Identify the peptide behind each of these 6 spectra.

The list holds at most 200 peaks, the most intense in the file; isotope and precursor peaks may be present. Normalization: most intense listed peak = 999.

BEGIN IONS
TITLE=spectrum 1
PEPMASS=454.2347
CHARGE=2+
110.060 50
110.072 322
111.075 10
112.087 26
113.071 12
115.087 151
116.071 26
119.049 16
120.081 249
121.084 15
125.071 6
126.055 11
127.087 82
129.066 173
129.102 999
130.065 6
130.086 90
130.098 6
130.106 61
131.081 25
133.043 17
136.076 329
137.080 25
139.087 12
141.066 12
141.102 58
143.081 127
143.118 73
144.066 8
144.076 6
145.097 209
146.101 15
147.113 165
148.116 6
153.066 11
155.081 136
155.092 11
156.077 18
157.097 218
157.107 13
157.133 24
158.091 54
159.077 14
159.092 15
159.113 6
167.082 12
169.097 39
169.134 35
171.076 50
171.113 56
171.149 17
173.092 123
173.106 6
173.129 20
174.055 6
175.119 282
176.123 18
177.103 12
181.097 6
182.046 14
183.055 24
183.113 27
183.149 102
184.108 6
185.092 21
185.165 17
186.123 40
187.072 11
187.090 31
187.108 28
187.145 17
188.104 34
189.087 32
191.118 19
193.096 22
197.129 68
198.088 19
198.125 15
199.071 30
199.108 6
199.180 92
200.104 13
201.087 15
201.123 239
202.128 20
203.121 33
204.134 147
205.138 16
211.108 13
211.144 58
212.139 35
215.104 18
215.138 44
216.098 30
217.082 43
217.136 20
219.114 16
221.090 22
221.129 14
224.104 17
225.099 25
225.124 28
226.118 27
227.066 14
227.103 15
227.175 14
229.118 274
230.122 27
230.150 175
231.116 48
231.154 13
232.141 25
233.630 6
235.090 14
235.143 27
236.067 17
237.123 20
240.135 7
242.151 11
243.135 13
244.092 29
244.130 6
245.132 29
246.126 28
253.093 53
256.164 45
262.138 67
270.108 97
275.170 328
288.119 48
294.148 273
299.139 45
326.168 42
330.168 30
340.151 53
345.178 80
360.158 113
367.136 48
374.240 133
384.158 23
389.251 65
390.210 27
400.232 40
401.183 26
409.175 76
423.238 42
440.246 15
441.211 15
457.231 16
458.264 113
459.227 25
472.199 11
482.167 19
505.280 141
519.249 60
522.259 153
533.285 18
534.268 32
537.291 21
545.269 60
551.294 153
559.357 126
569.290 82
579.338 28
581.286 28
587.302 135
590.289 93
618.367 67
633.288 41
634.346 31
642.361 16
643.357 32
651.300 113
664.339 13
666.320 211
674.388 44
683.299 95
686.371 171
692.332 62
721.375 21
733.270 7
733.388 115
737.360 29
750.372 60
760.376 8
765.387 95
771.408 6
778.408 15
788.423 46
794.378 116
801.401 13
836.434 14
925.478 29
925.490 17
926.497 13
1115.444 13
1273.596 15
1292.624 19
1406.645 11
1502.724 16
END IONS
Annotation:
y(1): 147.113
y(2): 294.148
y(3): 409.175
y(4): 522.259
y(5): 651.300
y(6): 750.372
b(2): 157.097
b(3): 256.164
y(1)-NH3: 130.086
y(2)-CH4SO: 230.150
y(3)-CH4SO: 345.178
y(4)-CH4SO: 458.264
y(5)-CH4SO: 587.302
y(5)-H2O: 633.288
y(6)-CH4SO: 686.371
b(2)-H2O: 139.087
a(2): 129.102
int VELD: 457.231
y(1) 13C: 148.116
y(2)-CH4SO 13C: 231.154
Proposed peptide: GVVELDM[Oxidation]K isolated at M+1 99%
PTMs: oxidation on M7

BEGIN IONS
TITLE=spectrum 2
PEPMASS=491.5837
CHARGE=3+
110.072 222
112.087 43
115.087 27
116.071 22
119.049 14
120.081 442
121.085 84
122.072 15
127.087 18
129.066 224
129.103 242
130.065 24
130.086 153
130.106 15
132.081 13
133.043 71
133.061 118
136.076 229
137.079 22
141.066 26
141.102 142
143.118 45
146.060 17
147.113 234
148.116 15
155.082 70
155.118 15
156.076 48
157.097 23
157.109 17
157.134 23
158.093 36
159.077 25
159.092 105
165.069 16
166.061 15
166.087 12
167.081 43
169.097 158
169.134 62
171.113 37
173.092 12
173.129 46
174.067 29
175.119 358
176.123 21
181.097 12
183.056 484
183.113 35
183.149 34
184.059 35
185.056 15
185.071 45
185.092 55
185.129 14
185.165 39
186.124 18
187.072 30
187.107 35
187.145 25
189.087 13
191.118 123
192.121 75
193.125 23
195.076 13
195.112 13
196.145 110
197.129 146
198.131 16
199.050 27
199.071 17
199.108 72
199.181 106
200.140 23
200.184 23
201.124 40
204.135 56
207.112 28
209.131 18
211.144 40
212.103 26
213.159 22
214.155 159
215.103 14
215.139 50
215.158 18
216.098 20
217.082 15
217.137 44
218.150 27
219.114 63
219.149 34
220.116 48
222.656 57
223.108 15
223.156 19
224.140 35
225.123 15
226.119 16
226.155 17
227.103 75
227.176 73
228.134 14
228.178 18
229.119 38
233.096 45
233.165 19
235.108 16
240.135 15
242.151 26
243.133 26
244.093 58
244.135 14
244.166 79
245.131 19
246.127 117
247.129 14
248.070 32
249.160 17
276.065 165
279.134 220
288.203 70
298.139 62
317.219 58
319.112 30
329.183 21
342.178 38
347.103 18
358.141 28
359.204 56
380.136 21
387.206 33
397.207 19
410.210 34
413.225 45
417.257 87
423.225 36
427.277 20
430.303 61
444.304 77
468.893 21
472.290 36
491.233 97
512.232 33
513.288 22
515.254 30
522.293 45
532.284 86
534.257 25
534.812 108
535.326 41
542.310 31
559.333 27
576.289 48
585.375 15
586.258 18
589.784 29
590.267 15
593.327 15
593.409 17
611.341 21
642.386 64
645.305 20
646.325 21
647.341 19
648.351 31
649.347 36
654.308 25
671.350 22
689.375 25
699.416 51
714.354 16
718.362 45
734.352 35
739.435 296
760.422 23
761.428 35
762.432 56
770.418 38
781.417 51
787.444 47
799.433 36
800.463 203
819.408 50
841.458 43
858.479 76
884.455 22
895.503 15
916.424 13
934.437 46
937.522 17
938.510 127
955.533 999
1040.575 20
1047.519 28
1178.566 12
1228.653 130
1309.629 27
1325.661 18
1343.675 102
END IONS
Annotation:
y(1): 175.119
y(3): 444.304
y(3) 2+: 222.656
y(4): 559.333
y(6): 787.444
y(7): 858.479
y(8): 955.533
y(9) 2+: 534.812
y(10): 1228.653
y(11): 1343.675
b(2): 129.066
b(3): 244.093
y(1)-H2O: 157.109
y(1)-NH3: 158.093
y(3)-NH3: 427.277
y(4)-NH3: 542.310
y(5)-NH3: 671.350
y(6)-NH3: 770.418
y(7)-NH3: 841.458
y(8)-H2O: 937.522
y(8)-NH3: 938.510
y(11)-H2O: 1325.661
a(3): 216.098
int ADC[Carbamidomethyl]: 347.103
int PAVE: 397.207
int PAVED: 512.232
R-NH3 immonium: 112.087
C(cam) immonium: 133.043
y(1) 13C: 176.123
y(3) 2+ 13C: 223.156
Proposed peptide: GADC[Carbamidomethyl]LPAVEDIRR isolated at M+1 99%
PTMs: carbamidomethylation on C4

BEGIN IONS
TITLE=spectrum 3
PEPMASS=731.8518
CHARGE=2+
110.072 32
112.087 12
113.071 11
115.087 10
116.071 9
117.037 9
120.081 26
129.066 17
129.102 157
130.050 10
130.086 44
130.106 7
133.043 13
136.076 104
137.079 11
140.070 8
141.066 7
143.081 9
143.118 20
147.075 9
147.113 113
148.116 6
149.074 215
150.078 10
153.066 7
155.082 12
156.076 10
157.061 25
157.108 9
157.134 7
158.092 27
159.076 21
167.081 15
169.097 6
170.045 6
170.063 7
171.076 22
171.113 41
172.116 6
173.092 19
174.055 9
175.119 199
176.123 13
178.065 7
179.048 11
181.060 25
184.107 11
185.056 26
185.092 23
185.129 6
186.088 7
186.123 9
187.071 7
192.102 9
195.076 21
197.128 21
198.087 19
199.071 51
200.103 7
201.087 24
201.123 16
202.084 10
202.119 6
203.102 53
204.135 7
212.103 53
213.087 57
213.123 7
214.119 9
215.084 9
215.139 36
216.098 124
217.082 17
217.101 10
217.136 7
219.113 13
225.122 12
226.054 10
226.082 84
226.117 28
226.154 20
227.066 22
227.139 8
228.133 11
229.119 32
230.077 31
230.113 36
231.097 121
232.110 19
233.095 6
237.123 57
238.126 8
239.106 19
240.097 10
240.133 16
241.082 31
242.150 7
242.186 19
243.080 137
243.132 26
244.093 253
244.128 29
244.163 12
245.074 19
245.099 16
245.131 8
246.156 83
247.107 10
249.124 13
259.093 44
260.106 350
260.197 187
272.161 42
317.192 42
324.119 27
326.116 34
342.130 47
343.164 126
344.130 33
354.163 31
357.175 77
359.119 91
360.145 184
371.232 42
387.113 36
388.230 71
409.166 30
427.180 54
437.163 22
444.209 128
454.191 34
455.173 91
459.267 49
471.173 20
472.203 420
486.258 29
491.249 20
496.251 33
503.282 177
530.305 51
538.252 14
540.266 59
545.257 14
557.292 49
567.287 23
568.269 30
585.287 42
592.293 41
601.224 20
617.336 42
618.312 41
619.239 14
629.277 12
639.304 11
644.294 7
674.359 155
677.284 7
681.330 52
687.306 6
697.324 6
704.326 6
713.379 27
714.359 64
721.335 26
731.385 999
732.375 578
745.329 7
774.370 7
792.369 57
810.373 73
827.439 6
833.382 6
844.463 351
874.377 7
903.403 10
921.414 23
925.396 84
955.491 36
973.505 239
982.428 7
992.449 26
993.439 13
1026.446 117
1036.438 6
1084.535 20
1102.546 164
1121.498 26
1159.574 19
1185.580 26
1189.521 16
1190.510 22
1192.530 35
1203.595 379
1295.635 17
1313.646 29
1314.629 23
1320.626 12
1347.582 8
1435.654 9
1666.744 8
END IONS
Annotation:
y(1): 175.119
y(2): 246.156
y(3): 317.192
y(4): 388.230
y(5): 459.267
y(6): 530.305
y(7): 617.336
y(8): 674.359
y(10): 844.463
y(11): 973.505
y(12): 1102.546
y(13): 1203.595
b(2): 260.106
b(5): 619.239
y(1)-H2O: 157.108
y(1)-NH3: 158.092
y(10)-NH3: 827.439
y(11)-H2O: 955.491
y(12)-H2O: 1084.535
y(13)-H2O: 1185.580
y(14)-H2O: 1313.646
y(14)-NH3: 1314.629
b(2)-NH3: 243.080
b(3)-NH3: 344.130
b(5)-H2O: 601.224
a(2): 232.110
int GSA-H2O: 198.087
int GGS: 202.084
int SAA-H2O: 212.103
int AAA: 214.119
int GSA: 216.098
int LGG: 228.133
int SAA: 230.113
int ELGG: 357.175
R-NH3 immonium: 112.087
y(1) 13C: 176.123
int GSA 13C: 217.101
Proposed peptide: MQTEELGGSAAAAAR 99%
PTMs: none
Error: +0.6 ppm
Cleavage: one end was not made by the enzyme

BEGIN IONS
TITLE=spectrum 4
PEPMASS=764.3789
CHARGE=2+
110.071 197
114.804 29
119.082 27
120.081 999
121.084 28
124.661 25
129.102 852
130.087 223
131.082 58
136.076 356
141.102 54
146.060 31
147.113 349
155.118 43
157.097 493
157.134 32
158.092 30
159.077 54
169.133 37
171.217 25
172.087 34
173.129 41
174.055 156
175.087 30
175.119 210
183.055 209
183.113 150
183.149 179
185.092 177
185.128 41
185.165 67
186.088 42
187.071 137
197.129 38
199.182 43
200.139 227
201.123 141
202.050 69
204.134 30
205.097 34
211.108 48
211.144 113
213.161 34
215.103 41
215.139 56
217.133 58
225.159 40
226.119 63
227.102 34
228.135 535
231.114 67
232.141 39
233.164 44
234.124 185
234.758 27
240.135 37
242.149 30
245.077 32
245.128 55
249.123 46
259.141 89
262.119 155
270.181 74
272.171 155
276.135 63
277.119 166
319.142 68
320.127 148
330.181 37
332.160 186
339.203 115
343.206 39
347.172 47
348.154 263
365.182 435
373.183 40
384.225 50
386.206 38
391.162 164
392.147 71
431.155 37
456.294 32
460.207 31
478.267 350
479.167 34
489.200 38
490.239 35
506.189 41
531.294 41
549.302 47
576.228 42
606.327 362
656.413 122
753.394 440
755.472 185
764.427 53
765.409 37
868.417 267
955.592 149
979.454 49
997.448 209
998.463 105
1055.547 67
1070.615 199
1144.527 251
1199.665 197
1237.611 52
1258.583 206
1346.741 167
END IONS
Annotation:
y(1): 147.113
y(2): 365.182
y(3): 478.267
y(4): 549.302
y(5): 606.327
y(6): 753.394
y(7): 868.417
y(8): 997.448
y(9): 1144.527
y(10): 1258.583
b(2): 157.097
b(3): 270.181
b(4): 384.225
b(5): 531.294
b(9): 979.454
y(1)-NH3: 130.087
y(2)-H2O: 347.172
y(2)-NH3: 348.154
y(8)-H2O 2+: 490.239
a(2): 129.102
int AL-CO: 157.134
int AL: 185.128
int VI-CO: 185.165
int IN-CO: 200.139
int FG: 205.097
int VI: 213.161
int IN: 228.135
int NF-CO: 234.124
int GAL: 242.149
int ED: 245.077
int FE-CO: 249.123
int NF: 262.119
int FGA: 276.135
int FE: 277.119
int DFG: 320.127
int LW[Dioxidation]: 332.160
int NFE: 391.162
int FED: 392.147
int NFED: 506.189
F immonium: 120.081
F immonium 13C: 121.084
Proposed peptide: GVINFEDFGALW[Dioxidation]K 90%
PTMs: dioxidation on W12
Error: +1.8 ppm

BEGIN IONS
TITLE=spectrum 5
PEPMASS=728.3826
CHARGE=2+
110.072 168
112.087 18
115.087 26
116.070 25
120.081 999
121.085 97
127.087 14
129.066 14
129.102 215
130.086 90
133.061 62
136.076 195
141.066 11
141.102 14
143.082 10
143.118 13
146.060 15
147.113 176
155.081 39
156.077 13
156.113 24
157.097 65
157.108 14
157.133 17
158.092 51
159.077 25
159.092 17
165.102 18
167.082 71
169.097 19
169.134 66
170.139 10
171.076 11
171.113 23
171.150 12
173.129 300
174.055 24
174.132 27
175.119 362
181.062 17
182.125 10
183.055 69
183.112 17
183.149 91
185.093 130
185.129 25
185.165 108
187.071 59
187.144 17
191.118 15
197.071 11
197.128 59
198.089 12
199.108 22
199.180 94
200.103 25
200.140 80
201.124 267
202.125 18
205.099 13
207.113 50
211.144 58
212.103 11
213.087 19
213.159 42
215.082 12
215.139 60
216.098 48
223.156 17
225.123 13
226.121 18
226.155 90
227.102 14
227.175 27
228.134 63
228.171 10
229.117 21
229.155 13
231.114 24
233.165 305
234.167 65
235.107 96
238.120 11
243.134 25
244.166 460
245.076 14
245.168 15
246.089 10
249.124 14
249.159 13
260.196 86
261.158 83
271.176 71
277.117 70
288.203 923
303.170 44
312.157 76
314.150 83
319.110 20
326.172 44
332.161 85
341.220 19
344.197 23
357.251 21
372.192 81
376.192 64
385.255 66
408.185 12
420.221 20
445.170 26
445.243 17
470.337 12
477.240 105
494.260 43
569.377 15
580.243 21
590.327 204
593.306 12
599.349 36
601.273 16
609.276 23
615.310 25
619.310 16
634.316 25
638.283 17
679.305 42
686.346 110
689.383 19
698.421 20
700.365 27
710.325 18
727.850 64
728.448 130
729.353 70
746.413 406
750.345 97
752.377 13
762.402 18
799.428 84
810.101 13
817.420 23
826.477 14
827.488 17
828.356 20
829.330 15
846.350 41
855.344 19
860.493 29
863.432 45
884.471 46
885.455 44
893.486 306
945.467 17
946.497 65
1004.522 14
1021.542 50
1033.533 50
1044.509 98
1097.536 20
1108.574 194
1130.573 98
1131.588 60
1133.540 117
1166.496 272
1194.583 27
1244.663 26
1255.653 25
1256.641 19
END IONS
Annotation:
y(1): 175.119
y(3): 376.192
y(4): 477.240
y(5): 590.327
y(7): 746.413
y(8): 893.486
y(9): 1021.542
y(10): 1108.574
y(11): 1255.653
b(2): 201.124
y(1)-H2O: 157.108
y(1)-NH3: 158.092
y(9)-NH3: 1004.522
y(11)-H2O 2+: 619.310
b(2)-H2O: 183.112
b(7)-NH3: 750.345
a(2): 173.129
R-NH3 immonium: 112.087
F immonium: 120.081
F immonium 13C: 121.085
a(2) 13C: 174.132
b(2) 13C: 202.125
Proposed peptide: SLFSQFGVITNSR 99%
PTMs: none
Error: -0.8 ppm
Cleavage: one end was not made by the enzyme

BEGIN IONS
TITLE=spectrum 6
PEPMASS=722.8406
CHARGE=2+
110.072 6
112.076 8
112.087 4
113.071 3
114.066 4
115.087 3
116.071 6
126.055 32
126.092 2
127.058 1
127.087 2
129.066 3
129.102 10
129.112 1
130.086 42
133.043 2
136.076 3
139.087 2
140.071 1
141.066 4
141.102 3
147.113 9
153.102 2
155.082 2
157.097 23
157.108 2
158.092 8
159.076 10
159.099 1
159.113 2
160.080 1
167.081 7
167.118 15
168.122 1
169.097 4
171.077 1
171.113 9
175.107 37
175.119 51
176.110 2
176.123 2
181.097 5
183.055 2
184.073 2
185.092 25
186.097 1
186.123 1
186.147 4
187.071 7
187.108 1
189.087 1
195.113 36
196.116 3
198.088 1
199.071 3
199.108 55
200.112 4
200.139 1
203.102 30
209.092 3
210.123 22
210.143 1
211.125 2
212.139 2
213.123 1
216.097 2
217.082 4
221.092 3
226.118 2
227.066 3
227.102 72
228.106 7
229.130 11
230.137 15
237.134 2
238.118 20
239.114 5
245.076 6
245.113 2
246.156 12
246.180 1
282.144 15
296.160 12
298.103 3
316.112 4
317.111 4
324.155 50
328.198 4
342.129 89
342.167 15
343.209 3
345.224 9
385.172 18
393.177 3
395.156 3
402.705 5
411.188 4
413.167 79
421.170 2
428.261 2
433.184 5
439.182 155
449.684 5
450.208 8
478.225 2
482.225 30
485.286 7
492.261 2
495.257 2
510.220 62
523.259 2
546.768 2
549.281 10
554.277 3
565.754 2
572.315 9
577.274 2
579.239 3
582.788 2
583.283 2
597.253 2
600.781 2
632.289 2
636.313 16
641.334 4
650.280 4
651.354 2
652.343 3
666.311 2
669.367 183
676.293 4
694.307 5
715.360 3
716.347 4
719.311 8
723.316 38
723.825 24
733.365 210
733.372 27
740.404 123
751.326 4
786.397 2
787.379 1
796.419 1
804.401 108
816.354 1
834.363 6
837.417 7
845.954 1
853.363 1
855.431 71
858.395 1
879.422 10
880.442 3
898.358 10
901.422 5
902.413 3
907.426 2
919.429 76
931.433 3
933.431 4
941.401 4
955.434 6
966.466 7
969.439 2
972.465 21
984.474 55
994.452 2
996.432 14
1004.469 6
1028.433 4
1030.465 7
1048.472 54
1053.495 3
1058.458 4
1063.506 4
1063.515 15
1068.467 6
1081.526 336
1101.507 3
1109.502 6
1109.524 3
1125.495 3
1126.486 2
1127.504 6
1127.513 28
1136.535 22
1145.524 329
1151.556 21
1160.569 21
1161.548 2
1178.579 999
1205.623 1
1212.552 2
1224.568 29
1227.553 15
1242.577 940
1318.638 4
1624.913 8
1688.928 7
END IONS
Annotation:
y(1): 175.119
y(2): 246.156
y(3): 345.224
y(4): 492.261
y(5): 549.281
y(6): 636.313
y(7): 733.365
y(8): 804.401
y(8) 2+: 402.705
y(9): 919.429
y(10): 1048.472
y(11): 1145.524
y(12): 1242.577
b(2): 203.102
y(1)-H2O: 157.108
y(1)-NH3: 158.092
y(2)-NH3: 229.130
y(3)-NH3: 328.198
y(4)-CH4SO: 428.261
y(5)-CH4SO: 485.286
y(6)-CH4SO: 572.315
y(7)-CH4SO: 669.367
y(7)-H2O: 715.360
y(8)-CH4SO: 740.404
y(8)-H2O: 786.397
y(8)-NH3: 787.379
y(9)-CH4SO: 855.431
y(9)-H2O: 901.422
y(10)-CH4SO: 984.474
y(10)-H2O: 1030.465
y(11)-CH4SO: 1081.526
y(11)-H2O: 1127.513
y(12)-CH4SO: 1178.579
y(12)-H2O: 1224.568
b(2)-H2O: 185.092
b(3)-H2O: 282.144
b(7)-H2O: 694.307
a(2): 175.107
int AP-CO: 141.102
int DA-CO: 159.076
int PP-CO: 167.118
int AP: 169.097
int VA: 171.113
int TP-H2O: 181.097
int DA: 187.071
int PP: 195.113
int TP: 199.108
int PE-H2O: 209.092
int ED-CO: 217.082
int ED-H2O: 227.066
int PE: 227.102
int ED: 245.076
int TPP: 296.160
int EDA-H2O: 298.103
int EDA: 316.112
int PPE: 324.155
int PED: 342.129
int PEDA: 413.167
int PPED: 439.182
int PPEDA: 510.220
int PEDAPS: 597.253
R-NH3 immonium: 112.087
R immonium: 129.112
int DA-CO 13C: 160.080
int PP-CO 13C: 168.122
a(2) 13C: 176.110
y(1) 13C: 176.123
b(2)-H2O 13C: 186.097
int PP 13C: 196.116
int TP 13C: 200.112
int PE 13C: 228.106
Proposed peptide: TTPPEDAPSGM[Oxidation]VAR 99%
PTMs: oxidation on M11
Error: +0.2 ppm
Cleavage: one end was not made by the enzyme

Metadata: The study's record names Spodoptera frugiperda and Trichoplusia ni. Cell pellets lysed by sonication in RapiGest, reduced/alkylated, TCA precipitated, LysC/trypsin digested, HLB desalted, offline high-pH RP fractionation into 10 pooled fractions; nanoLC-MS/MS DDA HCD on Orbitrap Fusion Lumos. Proteins were digested with trypsin. These are deconvoluted peaks, so an ion of higher charge, the precursor included, can appear at its 1+ m/z.